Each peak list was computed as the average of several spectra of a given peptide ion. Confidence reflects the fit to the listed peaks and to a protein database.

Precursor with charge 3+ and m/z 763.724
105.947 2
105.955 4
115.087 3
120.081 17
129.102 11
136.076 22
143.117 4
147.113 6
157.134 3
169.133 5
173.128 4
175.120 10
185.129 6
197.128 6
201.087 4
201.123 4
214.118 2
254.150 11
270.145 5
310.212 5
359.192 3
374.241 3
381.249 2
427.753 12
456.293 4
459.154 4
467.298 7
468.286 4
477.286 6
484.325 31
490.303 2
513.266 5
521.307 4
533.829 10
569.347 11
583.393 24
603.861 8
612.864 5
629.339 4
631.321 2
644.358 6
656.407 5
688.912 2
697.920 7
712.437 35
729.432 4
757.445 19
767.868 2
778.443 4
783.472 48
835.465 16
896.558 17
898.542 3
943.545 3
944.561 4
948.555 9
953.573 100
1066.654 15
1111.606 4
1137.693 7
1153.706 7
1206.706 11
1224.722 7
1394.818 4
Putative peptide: SSIAFC[Carbamidomethyl]PTSNLYLGSGLFNLK, 0.90
Chemical formula: C104H161N25O31S | Calculated monoisotopic mass: 2288.1511 Da | Explained intensity: 23% | Cleavages seen: 9 of 20 | Protein's organism: Escherichia coli
Peak assignments:
105.947 2 unassigned
105.955 4 unassigned
115.087 3 unassigned
120.081 17 immonium F
129.102 11 y1-H2O
136.076 22 immonium Y
143.117 4 unassigned
147.113 6 y1
157.134 3 unassigned
169.133 5 unassigned
173.128 4 unassigned
175.120 10 unassigned
185.129 6 unassigned
197.128 6 unassigned
201.087 4 unassigned
201.123 4 unassigned
214.118 2 unassigned
254.150 11 unassigned
270.145 5 b3-H2O
310.212 5 unassigned
359.192 3 b4
374.241 3 y3
381.249 2 unassigned
427.753 12 unassigned
456.293 4 unassigned
459.154 4 unassigned
467.298 7 unassigned
468.286 4 unassigned
477.286 6 unassigned
484.325 31 unassigned
490.303 2 unassigned
513.266 5 PTSNL internal
521.307 4 y4
533.829 10 unassigned
569.347 11 unassigned
583.393 24 unassigned
603.861 8 y11-H2O 2+
612.864 5 y11 2+
629.339 4 unassigned
631.321 2 unassigned
644.358 6 unassigned
656.407 5 unassigned
688.912 2 unassigned
697.920 7 unassigned
712.437 35 unassigned
729.432 4 unassigned
757.445 19 unassigned
767.868 2 unassigned
778.443 4 y7
783.472 48 unassigned
835.465 16 y8
896.558 17 unassigned
898.542 3 unassigned
943.545 3 unassigned
944.561 4 unassigned
948.555 9 y9
953.573 100 unassigned
1066.654 15 unassigned
1111.606 4 y10
1137.693 7 unassigned
1153.706 7 unassigned
1206.706 11 y11-H2O
1224.722 7 y11
1394.818 4 unassigned

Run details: Taxon: Escherichia coli. Fragmentation method: HCD.